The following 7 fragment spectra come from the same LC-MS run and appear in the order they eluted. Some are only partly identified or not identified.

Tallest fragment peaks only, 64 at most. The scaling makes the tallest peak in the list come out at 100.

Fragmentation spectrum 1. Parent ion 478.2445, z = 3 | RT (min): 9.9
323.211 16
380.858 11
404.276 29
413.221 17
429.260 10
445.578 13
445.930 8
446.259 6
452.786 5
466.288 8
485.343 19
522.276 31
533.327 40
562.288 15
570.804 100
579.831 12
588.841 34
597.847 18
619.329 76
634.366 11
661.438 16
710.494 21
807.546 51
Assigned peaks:
485.343 → y4
710.494 → y6 +PK
807.546 → y7 +P
404.276 → y7(2+)
533.327 → y10(2+) +GSN
597.847 → y11(2+) +E
452.786 → y8-17(2+)
588.841 → y11-18(2+)
661.438 → int(PPKPLK)
Sequence: S[+79.9663]AEGSNPPKPLKK
Estimated confidence: good
Calculated mass: 1431.7123 Da
Bonds covered: 5 of 12

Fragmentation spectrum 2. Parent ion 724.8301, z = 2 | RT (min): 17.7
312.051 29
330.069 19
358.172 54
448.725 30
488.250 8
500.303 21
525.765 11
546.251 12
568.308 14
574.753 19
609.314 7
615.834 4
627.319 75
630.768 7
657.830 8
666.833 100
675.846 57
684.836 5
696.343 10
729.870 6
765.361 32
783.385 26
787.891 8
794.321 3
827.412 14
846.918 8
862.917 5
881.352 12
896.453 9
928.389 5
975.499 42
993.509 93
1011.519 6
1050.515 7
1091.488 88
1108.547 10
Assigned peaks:
627.319 → y7
794.321 → y8 +S[+79.9663]
881.352 → y9 +S
1091.488 → y11 +PL
546.251 → y11(2+)
358.172 → b4
568.308 → b6 +PL
609.314 → y7-18
696.343 → y8-98
896.453 → y10-98
993.509 → y11-98
1108.547 → y12-98
675.846 → parent-98(2+)
Sequence: GGKDPLSS[+79.9663]PGGPGSR
Estimated confidence: good
Calculated mass: 1447.6457 Da
Bonds covered: 4 of 14

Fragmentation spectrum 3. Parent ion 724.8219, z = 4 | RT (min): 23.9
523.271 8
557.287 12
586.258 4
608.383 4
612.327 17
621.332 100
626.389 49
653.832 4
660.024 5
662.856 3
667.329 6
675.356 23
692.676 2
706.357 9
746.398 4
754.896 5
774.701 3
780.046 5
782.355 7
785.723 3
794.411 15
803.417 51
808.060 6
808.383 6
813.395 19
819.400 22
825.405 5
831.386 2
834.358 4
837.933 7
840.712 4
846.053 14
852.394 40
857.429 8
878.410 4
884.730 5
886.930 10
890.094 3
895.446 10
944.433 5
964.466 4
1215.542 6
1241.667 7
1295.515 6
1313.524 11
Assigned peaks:
523.271 → y5
1241.667 → y11
621.332 → y11(2+)
852.394 → y15(2+)
884.730 → y23(3+)
612.327 → y11-18(2+)
662.856 → y12-98(2+)
706.357 → y13-98(2+)
754.896 → y14-98(2+)
803.417 → y15-98(2+)
886.930 → y16-98(2+)
944.433 → y17-98(2+)
Sequence: MITNSLNHDS[+79.9663]PPST[+79.9663]PPRRPDTSTSK
Estimated confidence: fair
Lower-ranked matches: MITNSLNHDS[+79.9663]PPS[+79.9663]TPPRRPDTSTSK (speculative)

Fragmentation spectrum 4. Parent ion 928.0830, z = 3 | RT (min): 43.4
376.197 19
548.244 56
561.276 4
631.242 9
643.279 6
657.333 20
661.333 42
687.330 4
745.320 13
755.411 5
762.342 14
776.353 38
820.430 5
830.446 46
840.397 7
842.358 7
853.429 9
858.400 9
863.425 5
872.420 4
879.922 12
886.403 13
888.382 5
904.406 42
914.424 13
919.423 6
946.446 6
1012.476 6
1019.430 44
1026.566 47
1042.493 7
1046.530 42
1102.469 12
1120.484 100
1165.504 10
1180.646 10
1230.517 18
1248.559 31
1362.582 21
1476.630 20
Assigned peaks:
376.197 → y3 +NSR
548.244 → y5 +GD
661.333 → y6 +L
776.353 → y7 +D
904.406 → y8 +Q
1019.430 → y9 +D
1120.484 → y10 +T
1248.559 → y11 +Q
1362.582 → y12 +N
1476.630 → y13 +N
886.403 → y8-18
1102.469 → y10-18
1230.517 → y11-18
Sequence: SNSSM[+15.9949]AALIAQSENNQTDQDLGDNSR
Estimated confidence: good
Calculated mass: 2781.2108 Da
Bonds covered: 10 of 25

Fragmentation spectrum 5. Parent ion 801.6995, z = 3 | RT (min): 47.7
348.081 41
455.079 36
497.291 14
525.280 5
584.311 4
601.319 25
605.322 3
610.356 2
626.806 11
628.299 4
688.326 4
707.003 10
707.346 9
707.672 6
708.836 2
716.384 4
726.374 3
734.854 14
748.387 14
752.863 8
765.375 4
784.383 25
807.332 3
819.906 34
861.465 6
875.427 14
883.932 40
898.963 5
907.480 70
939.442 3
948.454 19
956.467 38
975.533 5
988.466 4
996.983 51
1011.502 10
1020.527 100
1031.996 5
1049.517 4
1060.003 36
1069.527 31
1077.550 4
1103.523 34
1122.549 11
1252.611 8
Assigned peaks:
734.854 → y12(2+)
784.383 → y13(2+) +V
819.906 → y14(2+) +A
883.932 → y15(2+) +Q
948.454 → y16(2+) +E
996.983 → y17(2+) +P
875.427 → y15-17(2+)
939.442 → y16-18(2+)
988.466 → y17-17(2+)
1060.003 → y19-98(2+)
1103.523 → y20-98(2+)
Sequence: VSGS[+79.9663]PEQAVEENLSSYSLDRR
Estimated confidence: good
Calculated mass: 2402.0751 Da
Bonds covered: 6 of 20

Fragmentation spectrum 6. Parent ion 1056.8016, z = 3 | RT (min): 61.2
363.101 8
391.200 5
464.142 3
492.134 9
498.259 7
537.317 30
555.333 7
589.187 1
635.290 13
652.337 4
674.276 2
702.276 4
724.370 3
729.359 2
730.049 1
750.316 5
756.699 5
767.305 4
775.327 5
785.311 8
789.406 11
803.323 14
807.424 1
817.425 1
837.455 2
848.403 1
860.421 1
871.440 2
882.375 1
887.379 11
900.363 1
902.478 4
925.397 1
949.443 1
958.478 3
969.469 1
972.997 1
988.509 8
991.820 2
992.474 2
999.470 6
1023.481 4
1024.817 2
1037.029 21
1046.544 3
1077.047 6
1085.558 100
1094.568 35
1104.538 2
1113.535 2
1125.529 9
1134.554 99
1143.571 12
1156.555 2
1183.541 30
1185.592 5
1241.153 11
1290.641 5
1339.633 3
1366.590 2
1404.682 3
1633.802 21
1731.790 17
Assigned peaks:
635.290 → y5
750.316 → y6 +D
887.379 → y7 +H
1113.535 → y9 +LI
1183.541 → y20(2+)
363.101 → b3 +SC[+57.0215]D
492.134 → b4 +E
589.187 → b5 +P
702.276 → b6 +L
803.323 → b7 +T
900.363 → b8 +P
537.317 → y5-98
652.337 → y6-98
789.406 → y7-98
902.478 → y8-98
1134.554 → y20-98(2+)
785.311 → b7-18
882.375 → b8-18
464.142 → a4
674.276 → a6
775.327 → a7
Sequence: SC[+57.0215]DEPLTPPPHS[+79.9663]PTSMLQLIHDPVS[+79.9663]PR
Estimated confidence: fair
Lower-ranked matches: SC[+57.0215]DEPLTPPPHSPTS[+79.9663]MLQLIHDPVS[+79.9663]PR (speculative); SC[+57.0215]DEPLTPPPHSPT[+79.9663]SMLQLIHDPVS[+79.9663]PR (speculative)

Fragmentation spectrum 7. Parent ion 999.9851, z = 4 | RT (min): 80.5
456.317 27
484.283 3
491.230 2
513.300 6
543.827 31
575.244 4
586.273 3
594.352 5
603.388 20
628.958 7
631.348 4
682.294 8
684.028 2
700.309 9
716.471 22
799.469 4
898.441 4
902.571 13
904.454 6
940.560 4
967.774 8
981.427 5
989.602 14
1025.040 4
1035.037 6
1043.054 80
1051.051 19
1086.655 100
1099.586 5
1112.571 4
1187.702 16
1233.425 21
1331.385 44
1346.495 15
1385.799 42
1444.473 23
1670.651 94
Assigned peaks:
456.317 → y4
603.388 → y5 +F
716.471 → y6 +I
902.571 → y8 +SV
989.602 → y9 +S
1086.655 → y10 +P
543.827 → y10(2+)
1187.702 → y11 +T
594.352 → y11(2+)
1385.799 → y13 +PT
1051.051 → y19(2+)
799.469 → b7
1670.651 → b14
1112.571 → b10-98
575.244 → int(PSFQD)
631.348 → int(PSSVIF)
Sequence: ILLPSFQDS[+79.9663]EDDDDILPNM[+15.9949]DKNPTTPSSVIFPLVK
Estimated confidence: fair
Lower-ranked matches: ILLPS[+79.9663]FQDSEDDDDILPNM[+15.9949]DKNPTTPSSVIFPLVK (speculative)

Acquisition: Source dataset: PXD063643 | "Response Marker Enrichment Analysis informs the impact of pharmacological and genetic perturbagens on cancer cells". Source organism: Homo sapiens. Conditions of this sample: strain: P31/FUJ; material: acute myeloid leukaemia cell line cells; health: acute myeloid leukaemia; treatment: cytarabine; dose: 2 µM; time: 24 h; extract: phosphopeptide enrichment (TiO2). The proteins were cleaved with trypsin. Note that the instrument was Q Exactive.